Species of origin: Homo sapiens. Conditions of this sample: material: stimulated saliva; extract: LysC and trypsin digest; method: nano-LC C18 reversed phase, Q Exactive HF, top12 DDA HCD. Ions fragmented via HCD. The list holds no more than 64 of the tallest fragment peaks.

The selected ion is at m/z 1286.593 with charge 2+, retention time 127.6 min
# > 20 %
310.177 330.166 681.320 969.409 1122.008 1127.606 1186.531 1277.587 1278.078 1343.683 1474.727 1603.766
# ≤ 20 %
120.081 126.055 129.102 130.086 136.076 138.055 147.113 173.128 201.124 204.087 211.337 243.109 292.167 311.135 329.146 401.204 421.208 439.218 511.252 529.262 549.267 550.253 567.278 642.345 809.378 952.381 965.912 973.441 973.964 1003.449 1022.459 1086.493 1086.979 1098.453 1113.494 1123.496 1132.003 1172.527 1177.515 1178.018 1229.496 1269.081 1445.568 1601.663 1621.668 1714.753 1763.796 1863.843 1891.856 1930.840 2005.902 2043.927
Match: SIEAQLSELRSEMEC(+57.02)QNQEYK 99%
Molecular formula: C105H170N30O41S2; Theoretical neutral mass: 2571.1581 Da; Matched intensity: 88%; Backbone bonds with an ion: 17 of 20; Protein's organism: Homo sapiens
Peak assignments: 129.102 = y1-H2O | 130.086 = y1-NH3 | 136.076 = imm. Y | 147.113 = y1 | 173.128 = a2 | 201.124 = b2 | 243.109 = internal QN | 292.167 = y2-H2O | 310.177 = y2 | 311.135 = internal EAQ-H2O | 329.146 = internal EAQ | 330.166 = b3 | 401.204 = b4 | 421.208 = y3-H2O | 439.218 = y3 | 511.252 = b5-H2O | 529.262 = b5 | 549.267 = y4-H2O | 550.253 = y4-NH3 | 567.278 = y4 | 642.345 = b6 | 681.320 = y5 | 809.378 = y6 | 952.381 = y7-NH3 | 965.912 = y15^2 | 969.409 = y7 | 1003.449 = b17^2 | 1022.459 = y16^2 | 1086.493 = y17^2 | 1098.453 = y8 | 1113.494 = y18-NH3^2 | 1122.008 = y18^2 | 1123.496 = b19-NH3^2 | 1127.606 = b10 | 1132.003 = b19^2 | 1177.515 = y19-H2O^2 | 1178.018 = y19-NH3^2 | 1186.531 = y19^2 | 1229.496 = y9 | 1277.587 = precursor-H2O^2 | 1278.078 = precursor-NH3^2 | 1343.683 = b12 | 1445.568 = y11 | 1474.727 = b13 | 1601.663 = y12 | 1603.766 = b14 | 1714.753 = y13 | 1763.796 = b15 | 1891.856 = b16 | 1930.840 = y15 | 2005.902 = b17 | 2043.927 = y16